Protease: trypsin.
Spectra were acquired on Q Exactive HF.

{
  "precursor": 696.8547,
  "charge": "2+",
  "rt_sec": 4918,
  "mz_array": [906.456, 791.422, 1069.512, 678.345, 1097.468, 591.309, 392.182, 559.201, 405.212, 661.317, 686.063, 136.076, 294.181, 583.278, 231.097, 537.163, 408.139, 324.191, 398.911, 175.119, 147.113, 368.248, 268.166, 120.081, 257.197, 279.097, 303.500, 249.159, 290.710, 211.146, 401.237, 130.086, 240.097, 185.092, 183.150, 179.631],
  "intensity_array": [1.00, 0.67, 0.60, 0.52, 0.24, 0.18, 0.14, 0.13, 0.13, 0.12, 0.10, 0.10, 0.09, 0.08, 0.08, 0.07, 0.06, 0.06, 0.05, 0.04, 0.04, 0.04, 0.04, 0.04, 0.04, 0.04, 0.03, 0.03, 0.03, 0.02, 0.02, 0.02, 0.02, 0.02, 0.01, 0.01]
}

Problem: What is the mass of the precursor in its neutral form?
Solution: Evaluating 2 × (m/z − 1.00728) gives 1391.695 Da.

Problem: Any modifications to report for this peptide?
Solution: Yes, it carries cyclisation to pyroglutamate on the N-terminus.

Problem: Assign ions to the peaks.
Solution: 175.119 (y1); 591.309 (y5); 678.345 (y6); 791.422 (y7); 906.456 (y8); 1069.512 (y9); 324.191 (b3); 661.317 (y6-17); 279.097 (internal YD); 392.182 (internal LYD); 136.076 (immonium Y)

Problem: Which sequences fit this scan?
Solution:
1. [-17.0265]-QVLYDLSSSLER [99%]

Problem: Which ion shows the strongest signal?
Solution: At m/z 906.456 the ion is y8, which denotes the last 8 residues (DLSSSLER), charge 1+.